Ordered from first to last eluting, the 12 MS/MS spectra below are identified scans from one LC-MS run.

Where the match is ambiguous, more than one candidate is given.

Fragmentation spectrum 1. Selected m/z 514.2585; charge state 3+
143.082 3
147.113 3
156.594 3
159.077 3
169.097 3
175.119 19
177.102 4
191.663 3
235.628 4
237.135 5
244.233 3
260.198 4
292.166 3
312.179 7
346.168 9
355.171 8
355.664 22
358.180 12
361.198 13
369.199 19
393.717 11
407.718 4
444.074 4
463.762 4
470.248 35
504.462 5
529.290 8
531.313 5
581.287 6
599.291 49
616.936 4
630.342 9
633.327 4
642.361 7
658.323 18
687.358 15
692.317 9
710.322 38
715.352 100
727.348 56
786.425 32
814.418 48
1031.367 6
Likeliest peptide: GFRPAEGVQETGHR
How sure: 0.99
Mass error: -0.4 ppm; Order not shown by the fragments: G1-R3, P4-A5
Explained peaks: 156.594 -> y2(2+) | 159.077 -> internal TG | 169.097 -> internal PA | 175.119 -> y1 | 177.102 -> a2 | 235.628 -> y4(2+) | 312.179 -> y2 | 355.171 -> y6-18(2+) | 355.664 -> y6-17(2+) | 358.180 -> b7(2+) | 361.198 -> b3 | 369.199 -> y3 | 407.718 -> b8(2+) | 470.248 -> y4 | 529.290 -> b5 | 581.287 -> y5-18 | 599.291 -> y5 | 658.323 -> b6 | 687.358 -> a7 | 710.322 -> y6-17 | 715.352 -> b7 | 727.348 -> y6 | 786.425 -> a8 | 814.418 -> b8

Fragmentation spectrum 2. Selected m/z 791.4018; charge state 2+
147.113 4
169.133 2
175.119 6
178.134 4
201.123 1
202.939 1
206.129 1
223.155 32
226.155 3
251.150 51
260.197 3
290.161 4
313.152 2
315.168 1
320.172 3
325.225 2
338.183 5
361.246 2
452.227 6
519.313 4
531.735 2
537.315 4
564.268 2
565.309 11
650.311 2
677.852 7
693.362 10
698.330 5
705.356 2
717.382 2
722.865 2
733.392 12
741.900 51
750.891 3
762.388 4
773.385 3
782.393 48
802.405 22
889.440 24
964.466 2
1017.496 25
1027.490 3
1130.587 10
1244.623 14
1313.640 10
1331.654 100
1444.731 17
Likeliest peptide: HLSNLQSPSQSVER
How sure: 0.99
Mass error: -1.0 ppm; Order not shown by the fragments: Q10-E13
Explained peaks: 175.119 -> y1 | 201.123 -> internal LS | 223.155 -> a2 | 251.150 -> b2 | 313.152 -> internal QSP | 315.168 -> internal LSN | 320.172 -> b3-18 | 338.183 -> b3 | 452.227 -> b4 | 537.315 -> a5 | 565.309 -> b5 | 693.362 -> b6 | 705.356 -> y6 | 722.865 -> y13(2+) | 762.388 -> b7-18 | 782.393 -> precursor-18(2+) | 802.405 -> y7 | 889.440 -> y8 | 964.466 -> b9 | 1017.496 -> y9 | 1130.587 -> y10 | 1244.623 -> y11 | 1313.640 -> y12-18 | 1331.654 -> y12 | 1444.731 -> y13

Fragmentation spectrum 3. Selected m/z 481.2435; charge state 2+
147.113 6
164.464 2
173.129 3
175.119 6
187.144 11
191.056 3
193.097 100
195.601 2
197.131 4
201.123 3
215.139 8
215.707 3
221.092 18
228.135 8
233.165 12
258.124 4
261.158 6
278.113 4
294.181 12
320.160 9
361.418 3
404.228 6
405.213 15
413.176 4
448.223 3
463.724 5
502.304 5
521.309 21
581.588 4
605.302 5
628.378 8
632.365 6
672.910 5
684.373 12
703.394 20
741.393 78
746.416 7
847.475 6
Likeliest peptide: GYGYVQFK
How sure: 0.99
Mass error: +2.0 ppm; Order not shown by the fragments: G1-Y2, V5-Q6
Explained peaks: 147.113 -> y1 | 193.097 -> a2 | 221.092 -> b2 | 228.135 -> internal VQ | 261.158 -> y4(2+) | 278.113 -> b3 | 294.181 -> y2 | 320.160 -> internal GYV | 404.228 -> y3-18 | 405.213 -> y3-17 | 521.309 -> y4 | 684.373 -> y5 | 741.393 -> y6

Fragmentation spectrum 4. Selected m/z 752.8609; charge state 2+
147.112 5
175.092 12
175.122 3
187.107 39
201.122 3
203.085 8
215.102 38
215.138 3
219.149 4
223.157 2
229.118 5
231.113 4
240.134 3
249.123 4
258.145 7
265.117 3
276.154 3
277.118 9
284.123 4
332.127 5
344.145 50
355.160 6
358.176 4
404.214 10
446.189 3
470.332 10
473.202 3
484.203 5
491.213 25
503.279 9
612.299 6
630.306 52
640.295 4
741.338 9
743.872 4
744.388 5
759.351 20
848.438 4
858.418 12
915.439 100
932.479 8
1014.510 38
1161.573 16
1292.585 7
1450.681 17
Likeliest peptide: DVEFVGVEPEGAEK
How sure: 0.99
Mass error: -1.4 ppm; Order not shown by the fragments: D1-V2, P9-E10, G11-A12
Explained peaks: 147.112 -> y1 | 187.107 -> a2 | 201.122 -> internal VE-28 | 215.102 -> b2 | 229.118 -> internal VE | 249.123 -> internal EF-28 | 258.145 -> y2-18 | 276.154 -> y2 | 277.118 -> internal EF | 284.123 -> internal PEG | 344.145 -> b3 | 355.160 -> internal PEGA | 404.214 -> y4 | 473.202 -> b4-18 | 484.203 -> internal PEGAE | 491.213 -> b4 | 612.299 -> y6-18 | 630.306 -> y6 | 741.338 -> y7-18 | 759.351 -> y7 | 858.418 -> y8 | 915.439 -> y9 | 1014.510 -> y10 | 1161.573 -> y11

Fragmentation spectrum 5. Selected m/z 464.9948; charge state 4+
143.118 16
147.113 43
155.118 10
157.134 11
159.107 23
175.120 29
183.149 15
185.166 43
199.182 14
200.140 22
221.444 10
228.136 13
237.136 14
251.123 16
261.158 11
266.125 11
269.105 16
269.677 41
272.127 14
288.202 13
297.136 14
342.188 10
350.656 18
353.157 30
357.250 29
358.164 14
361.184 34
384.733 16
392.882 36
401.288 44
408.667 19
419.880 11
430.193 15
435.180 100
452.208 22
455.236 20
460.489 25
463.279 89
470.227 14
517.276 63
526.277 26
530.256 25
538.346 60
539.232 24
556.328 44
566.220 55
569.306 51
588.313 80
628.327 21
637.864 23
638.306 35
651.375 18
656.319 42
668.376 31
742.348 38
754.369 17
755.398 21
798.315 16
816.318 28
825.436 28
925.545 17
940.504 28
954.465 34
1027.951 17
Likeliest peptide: QWHMYSVTDRPVPIK
How sure: 0.90
Mass error: +5.3 ppm; Order not shown by the fragments: Q1-H3, S6-V7, T8-V12, P13-I14
Explained peaks: 147.113 -> y1 | 297.136 -> b2-18 | 357.250 -> y3 | 408.667 -> b6-17(2+) | 435.180 -> b3-17 | 452.208 -> b3 | 460.489 -> precursor-18(4+) | 463.279 -> y8(2+) | 556.328 -> y10(2+) | 566.220 -> b4-17 | 637.864 -> y11(2+) | 742.348 -> b12-17(2+) | 816.318 -> b6-17 | 925.545 -> y8

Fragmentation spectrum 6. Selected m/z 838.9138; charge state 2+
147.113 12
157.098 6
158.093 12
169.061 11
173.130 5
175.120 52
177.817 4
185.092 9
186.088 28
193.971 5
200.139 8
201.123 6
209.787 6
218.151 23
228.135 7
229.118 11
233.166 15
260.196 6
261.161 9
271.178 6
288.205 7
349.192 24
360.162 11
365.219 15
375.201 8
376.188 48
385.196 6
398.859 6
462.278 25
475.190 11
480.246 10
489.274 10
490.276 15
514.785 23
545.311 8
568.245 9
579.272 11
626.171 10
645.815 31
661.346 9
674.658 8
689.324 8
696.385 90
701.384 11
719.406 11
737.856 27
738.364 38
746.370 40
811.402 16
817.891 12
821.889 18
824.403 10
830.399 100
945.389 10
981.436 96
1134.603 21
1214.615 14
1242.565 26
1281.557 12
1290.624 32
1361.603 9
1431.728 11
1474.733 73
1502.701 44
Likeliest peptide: GQPSPNREDFNFLR
How sure: 0.90
Mass error: +3.8 ppm; Order not shown by the fragments: G1-Q2, P3-E8, F10-N11
Explained peaks: 157.098 -> internal PS-28 | 158.093 -> a2 | 169.061 -> b2-17 | 175.120 -> y1 | 185.092 -> internal PS | 186.088 -> b2 | 233.166 -> internal FL-28 | 261.161 -> internal FL | 271.178 -> y2-17 | 288.205 -> y2 | 375.201 -> internal NFL | 645.815 -> y10-17(2+) | 689.324 -> y11-17(2+) | 696.385 -> y5 | 737.856 -> y12-17(2+) | 738.364 -> y12-17(2+) iso1 | 746.370 -> y12(2+) | 811.402 -> y6 | 830.399 -> precursor-17(2+) | 981.436 -> b9 | 1242.565 -> b11 | 1290.624 -> y10-17 | 1474.733 -> y12-17 | 1502.701 -> b13

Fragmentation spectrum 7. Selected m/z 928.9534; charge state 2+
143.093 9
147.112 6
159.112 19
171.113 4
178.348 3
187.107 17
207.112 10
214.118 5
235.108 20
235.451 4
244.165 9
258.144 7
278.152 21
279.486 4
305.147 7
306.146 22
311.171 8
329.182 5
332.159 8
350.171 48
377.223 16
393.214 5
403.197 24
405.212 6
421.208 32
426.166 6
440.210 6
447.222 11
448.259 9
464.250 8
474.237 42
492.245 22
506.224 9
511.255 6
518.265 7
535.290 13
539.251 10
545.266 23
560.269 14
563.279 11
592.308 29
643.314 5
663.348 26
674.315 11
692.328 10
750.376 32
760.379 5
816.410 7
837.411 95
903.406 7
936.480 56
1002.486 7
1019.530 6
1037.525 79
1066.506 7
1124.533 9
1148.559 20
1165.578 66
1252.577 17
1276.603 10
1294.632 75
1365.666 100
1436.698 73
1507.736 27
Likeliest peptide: SVYAAAEQTVSSAGSAVMK
How sure: 0.99
Mass error: -3.4 ppm; Order not shown by the fragments: S1-V2
Explained peaks: 147.112 -> y1 | 159.112 -> a2 | 171.113 -> internal AV | 187.107 -> b2 | 207.112 -> internal YA-28 | 214.118 -> internal AAA | 235.108 -> internal YA | 258.144 -> internal SAV | 278.152 -> y2 | 306.146 -> internal YAA | 311.171 -> internal QTV-18 | 329.182 -> internal QTV | 332.159 -> b3-18 | 350.171 -> b3 | 377.223 -> y3 | 393.214 -> a4 | 403.197 -> b4-18 | 405.212 -> internal VYAA | 421.208 -> b4 | 448.259 -> y4 | 464.250 -> a5 | 474.237 -> b5-18 | 492.245 -> b5 | 518.265 -> y5-17 | 535.290 -> y5 | 545.266 -> b6-18 | 563.279 -> b6 | 592.308 -> y6 | 663.348 -> y7 | 674.315 -> b7-18 | 692.328 -> b7 | 750.376 -> y8 | 837.411 -> y9 | 903.406 -> b9-18 | 936.480 -> y10 | 1002.486 -> b10-18 | 1019.530 -> y11-18 | 1037.525 -> y11 | 1148.559 -> y12-17 | 1165.578 -> y12 | 1276.603 -> y13-18 | 1294.632 -> y13 | 1365.666 -> y14 | 1436.698 -> y15 | 1507.736 -> y16

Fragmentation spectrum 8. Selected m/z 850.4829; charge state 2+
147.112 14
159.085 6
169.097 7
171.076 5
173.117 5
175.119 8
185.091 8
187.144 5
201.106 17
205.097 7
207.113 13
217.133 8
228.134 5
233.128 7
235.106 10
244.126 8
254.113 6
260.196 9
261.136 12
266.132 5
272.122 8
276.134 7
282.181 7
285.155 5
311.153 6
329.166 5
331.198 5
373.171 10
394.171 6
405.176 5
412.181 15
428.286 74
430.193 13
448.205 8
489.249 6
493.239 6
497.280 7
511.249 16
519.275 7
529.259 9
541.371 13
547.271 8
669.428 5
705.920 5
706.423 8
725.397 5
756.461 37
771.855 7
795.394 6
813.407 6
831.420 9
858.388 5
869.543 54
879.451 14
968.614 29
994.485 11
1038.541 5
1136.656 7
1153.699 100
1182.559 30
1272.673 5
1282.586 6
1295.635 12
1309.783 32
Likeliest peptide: STTTGVGQVISQLPAIK
How sure: 0.99
Mass error: -0.2 ppm; Order not shown by the fragments: S1-T3, G7-Q8, P14-A15
Explained peaks: 147.112 -> y1 | 169.097 -> internal PA | 171.076 -> b2-18 | 228.134 -> internal QV | 260.196 -> y2 | 272.122 -> b3-18 | 282.181 -> internal LPA | 285.155 -> internal VGQ | 373.171 -> b4-18 | 428.286 -> y4 | 430.193 -> b5-18 | 448.205 -> b5 | 519.275 -> a6 | 529.259 -> b6-18 | 541.371 -> y5 | 547.271 -> b6 | 669.428 -> y6 | 705.920 -> y14(2+) | 756.461 -> y7 | 813.407 -> b9-18 | 831.420 -> b9 | 869.543 -> y8 | 968.614 -> y9 | 1136.656 -> y11-17 | 1153.699 -> y11 | 1272.673 -> b13 | 1309.783 -> y13

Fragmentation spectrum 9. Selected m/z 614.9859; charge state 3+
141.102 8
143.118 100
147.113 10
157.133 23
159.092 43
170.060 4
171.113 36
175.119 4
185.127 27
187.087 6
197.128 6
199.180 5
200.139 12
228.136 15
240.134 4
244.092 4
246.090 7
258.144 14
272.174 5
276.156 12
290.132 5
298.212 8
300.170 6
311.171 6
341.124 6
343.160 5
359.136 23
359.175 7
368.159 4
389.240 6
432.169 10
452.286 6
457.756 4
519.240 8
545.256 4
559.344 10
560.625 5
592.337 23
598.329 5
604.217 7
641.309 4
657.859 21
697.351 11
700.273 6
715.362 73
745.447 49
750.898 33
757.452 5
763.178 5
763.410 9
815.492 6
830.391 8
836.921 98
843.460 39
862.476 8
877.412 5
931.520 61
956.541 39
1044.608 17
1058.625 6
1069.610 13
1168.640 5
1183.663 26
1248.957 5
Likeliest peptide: GLGDWMNIIKPVNEEK
How sure: 0.99
Mass error: +0.7 ppm; Order not shown by the fragments: G1-L2, N7-I8, P11-V12, N13-E14
Explained peaks: 143.118 -> a2 | 147.113 -> y1 | 159.092 -> imm(W) | 171.113 -> b2 | 197.128 -> internal PV | 200.139 -> a3 | 228.136 -> b3 | 244.092 -> internal NE | 246.090 -> internal MN | 258.144 -> y2-18 | 276.156 -> y2 | 311.171 -> internal PVN | 343.160 -> b4 | 359.136 -> internal GDW | 359.175 -> internal MNI | 432.169 -> internal WMN | 519.240 -> y4 | 545.256 -> internal WMNI | 592.337 -> y10(2+) | 657.859 -> y11(2+) | 697.351 -> y6-18 | 715.362 -> y6 | 750.898 -> y12(2+) | 836.921 -> y14(2+) | 843.460 -> y7 | 956.541 -> y8 | 1183.663 -> y10

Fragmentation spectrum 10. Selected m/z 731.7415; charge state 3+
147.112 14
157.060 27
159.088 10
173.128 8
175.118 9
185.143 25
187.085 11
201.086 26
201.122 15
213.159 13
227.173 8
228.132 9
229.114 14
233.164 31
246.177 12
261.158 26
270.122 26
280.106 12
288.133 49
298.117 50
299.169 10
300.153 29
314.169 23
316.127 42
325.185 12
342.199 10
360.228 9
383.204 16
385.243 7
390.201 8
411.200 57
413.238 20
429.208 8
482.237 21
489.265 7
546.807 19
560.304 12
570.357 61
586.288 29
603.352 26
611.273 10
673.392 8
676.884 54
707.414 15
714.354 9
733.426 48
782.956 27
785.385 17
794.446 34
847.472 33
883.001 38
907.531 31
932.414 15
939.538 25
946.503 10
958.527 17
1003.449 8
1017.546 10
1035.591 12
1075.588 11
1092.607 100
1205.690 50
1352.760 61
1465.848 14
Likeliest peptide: EWLAEVIFLGQLSHPNLVK
How sure: 0.99
Mass error: +1.5 ppm; Order not shown by the fragments: E1-W2, P15-L17
Explained peaks: 147.112 -> y1 | 159.088 -> imm(W) | 173.128 -> internal LS-28 | 201.086 -> internal AE | 201.122 -> internal LS | 213.159 -> internal VI | 228.132 -> internal NL | 233.164 -> internal IF-28 | 246.177 -> y2 | 261.158 -> internal IF | 288.133 -> a2 | 298.117 -> b2-18 | 299.169 -> internal LGQ | 300.153 -> internal AEV | 314.169 -> internal LAE | 316.127 -> b2 | 325.185 -> internal PNL | 342.199 -> internal EVI | 360.228 -> internal VIF | 411.200 -> b3-18 | 413.238 -> internal LAEV | 429.208 -> b3 | 482.237 -> b4-18 | 489.265 -> internal EVIF | 546.807 -> y10(2+) | 570.357 -> y5 | 603.352 -> y11(2+) | 611.273 -> b5-18 | 676.884 -> y12(2+) | 707.414 -> y6 | 733.426 -> y13(2+) | 782.956 -> y14(2+) | 794.446 -> y7 | 847.472 -> y15(2+) | 883.001 -> y16(2+) | 907.531 -> y8 | 939.538 -> y17(2+) | 1035.591 -> y9 | 1075.588 -> y10-17 | 1092.607 -> y10 | 1205.690 -> y11 | 1352.760 -> y12 | 1465.848 -> y13

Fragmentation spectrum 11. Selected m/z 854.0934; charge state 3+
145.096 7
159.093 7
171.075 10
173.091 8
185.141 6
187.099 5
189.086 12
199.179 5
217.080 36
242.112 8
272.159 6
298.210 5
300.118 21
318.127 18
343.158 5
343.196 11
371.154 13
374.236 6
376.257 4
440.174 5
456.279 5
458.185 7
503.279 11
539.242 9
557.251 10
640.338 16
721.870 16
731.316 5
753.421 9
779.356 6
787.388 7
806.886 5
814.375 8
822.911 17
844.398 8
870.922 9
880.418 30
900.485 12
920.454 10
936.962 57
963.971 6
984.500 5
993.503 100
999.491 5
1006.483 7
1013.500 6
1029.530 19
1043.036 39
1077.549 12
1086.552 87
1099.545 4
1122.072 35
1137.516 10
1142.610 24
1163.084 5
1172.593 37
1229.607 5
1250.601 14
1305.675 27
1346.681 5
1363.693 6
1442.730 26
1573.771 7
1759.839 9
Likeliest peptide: TDTASVLLDAMHYIEFLHEQVK
How sure: 0.99
Mass error: -3.7 ppm; Order not shown by the fragments: T1-D2, Q20-K22
Explained peaks: 145.096 -> internal TA-28 | 173.091 -> internal TA | 189.086 -> a2 | 217.080 -> b2 | 300.118 -> b3-18 | 318.127 -> b3 | 371.154 -> b4-18 | 374.236 -> y3 | 458.185 -> b5-18 | 503.279 -> y4 | 557.251 -> b6-18 | 640.338 -> y5 | 721.870 -> y11(2+) | 753.421 -> y6 | 787.388 -> y12(2+) | 822.911 -> y13(2+) | 880.418 -> y14(2+) | 900.485 -> y7 | 936.962 -> y15(2+) | 984.500 -> y16-18(2+) | 993.503 -> y16(2+) | 1029.530 -> y8 | 1043.036 -> y17(2+) | 1077.549 -> y18-18(2+) | 1086.552 -> y18(2+) | 1122.072 -> y19(2+) | 1142.610 -> y9 | 1172.593 -> y20(2+) | 1305.675 -> y10 | 1442.730 -> y11 | 1573.771 -> y12 | 1759.839 -> y14

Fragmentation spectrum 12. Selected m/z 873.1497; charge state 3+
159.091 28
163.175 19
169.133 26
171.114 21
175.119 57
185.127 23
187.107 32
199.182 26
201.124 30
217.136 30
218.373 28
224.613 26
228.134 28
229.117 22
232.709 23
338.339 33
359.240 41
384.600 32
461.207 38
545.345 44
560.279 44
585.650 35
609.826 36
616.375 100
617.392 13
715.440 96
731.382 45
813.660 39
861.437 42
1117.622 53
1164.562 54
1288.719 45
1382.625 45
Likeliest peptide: LMTDVPFGVLLSGGLDSSLVASVALR
How sure: 0.90
Mass error: +2.9 ppm; Order not shown by the fragments: L1-D4, P6-L15, D16-L19, S22-V23, A24-L25
Explained peaks: 171.114 -> internal GL | 175.119 -> y1 | 185.127 -> internal AL | 187.107 -> internal SV | 201.124 -> internal LS | 217.136 -> a2 | 228.134 -> internal GGL | 229.117 -> internal LD | 359.240 -> y3 | 461.207 -> b4 | 545.345 -> y5 | 560.279 -> b5 | 616.375 -> y6 | 715.440 -> y7 | 1117.622 -> y11

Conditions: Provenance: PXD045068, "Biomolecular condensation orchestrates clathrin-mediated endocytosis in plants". In terms of species, the sample is from Arabidopsis thaliana. The study asks how the disordered TPLATE complex subunits AtEH1 and AtEH2 drive biomolecular condensation during clathrin-mediated endocytosis in plants. Proximity labelling with AtEH1 fused to TurboID in Arabidopsis cell suspension cultures identified proximal proteins, compared against a large set of TurboID experiments with unrelated baits. PSB-D Arabidopsis cell suspension cultures expressing AtEH1-linker-TurboID; biotinylated proteins streptavidin-enriched and digested; LC-MS/MS on Q Exactive; Mascot search; enrichment scored against unrelated-bait TurboID datasets. Sample details: strain: PSB-D; material: cell suspension culture. Digestion enzyme: trypsin. MS instrument: Q Exactive.